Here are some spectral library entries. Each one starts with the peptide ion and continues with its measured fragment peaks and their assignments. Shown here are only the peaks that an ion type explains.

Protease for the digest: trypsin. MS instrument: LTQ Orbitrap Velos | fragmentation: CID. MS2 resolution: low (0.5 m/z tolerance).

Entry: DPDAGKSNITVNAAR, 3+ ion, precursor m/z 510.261
310.1 <14> (b3-H2O)
316.3 <15> (y6(2+))
328.1 <16> (b3)
399.2 <22> (b4)
431.3 <74> (y4)
432.3 <20> (y4+i)
449.8 <44> (b9(2+))
472.1 <40> (y14(3+))
491.5 <45> (b10-H2O(2+))
500.4 <56> (b10(2+))
530.3 <60> (y5)
531.4 <17> (y5+i)
540.9 <46> (b11-H2O(2+))
549.9 <16> (b11(2+))
566.0 <95> (y11(2+))
601.5 <51> (y12(2+))
631.4 <77> (y6)
632.4 <24> (y6+i)
642.5 <13> (b13(2+))
659.0 <100> (y13(2+))
785.3 <18> (b8)
898.4 <16> (b9)
Posterior probability: 99%

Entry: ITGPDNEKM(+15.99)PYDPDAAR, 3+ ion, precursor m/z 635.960
452.9 <15> (y8(2+))
526.5 <8> (y9(2+))
529.2 <48> (y5)
530.2 <7> (y5+i)
550.4 <13> (b10(2+))
564.6 <48> (y15(3+))
598.4 <25> (b6 or y16(3+))
644.3 <12> (y6)
689.4 <24> (b12(2+))
712.0 <15> (y12(2+))
818.1 <24> (y14(2+))
846.6 <100> (y15(2+))
897.1 <21> (y16(2+))
904.5 <16> (y8)
Posterior probability: 99%